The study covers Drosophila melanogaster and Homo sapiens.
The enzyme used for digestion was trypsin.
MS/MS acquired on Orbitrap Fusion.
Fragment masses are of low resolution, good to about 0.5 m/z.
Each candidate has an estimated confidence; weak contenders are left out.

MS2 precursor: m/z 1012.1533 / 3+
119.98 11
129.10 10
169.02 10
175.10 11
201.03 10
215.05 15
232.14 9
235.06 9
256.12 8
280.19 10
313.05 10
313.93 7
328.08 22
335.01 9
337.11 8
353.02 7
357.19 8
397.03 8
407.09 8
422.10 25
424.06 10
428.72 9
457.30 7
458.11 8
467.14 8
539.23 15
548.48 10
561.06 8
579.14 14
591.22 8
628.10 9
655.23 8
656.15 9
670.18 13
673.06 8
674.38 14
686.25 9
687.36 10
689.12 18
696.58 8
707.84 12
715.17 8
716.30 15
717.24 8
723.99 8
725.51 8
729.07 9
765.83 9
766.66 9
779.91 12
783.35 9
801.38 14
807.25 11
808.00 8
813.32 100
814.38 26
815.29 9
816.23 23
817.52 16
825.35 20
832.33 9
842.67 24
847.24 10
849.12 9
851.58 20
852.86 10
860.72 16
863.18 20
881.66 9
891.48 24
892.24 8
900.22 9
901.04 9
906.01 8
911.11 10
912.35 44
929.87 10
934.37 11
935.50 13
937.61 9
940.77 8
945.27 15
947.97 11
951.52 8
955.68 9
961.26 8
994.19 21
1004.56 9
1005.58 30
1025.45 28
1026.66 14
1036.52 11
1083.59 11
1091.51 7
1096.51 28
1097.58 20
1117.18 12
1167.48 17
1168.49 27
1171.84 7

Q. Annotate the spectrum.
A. y3 335.01 | y5 579.14 | y6 716.30 | y7 813.32 | y7(2+) 407.09 | y8 912.35 | y9 1025.45 | y10 1096.51 | y11 1167.48 | b5 591.22 | b7 849.12 | b14(2+) 825.35 | b15(2+) 860.72 | b16(2+) 934.37 | b18(2+) 1005.58 | b4-18 458.11 | imm. F 119.98 | y6 iso1 717.24 | y7 iso1 814.38 | y10 iso1 1097.58

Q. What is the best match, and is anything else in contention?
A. AC[Carbamidomethyl]DEDEEKLEETVTAFAALVPHMLSTK 99%

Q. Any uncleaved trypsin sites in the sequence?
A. No cut occurred after K8, so the count is 1.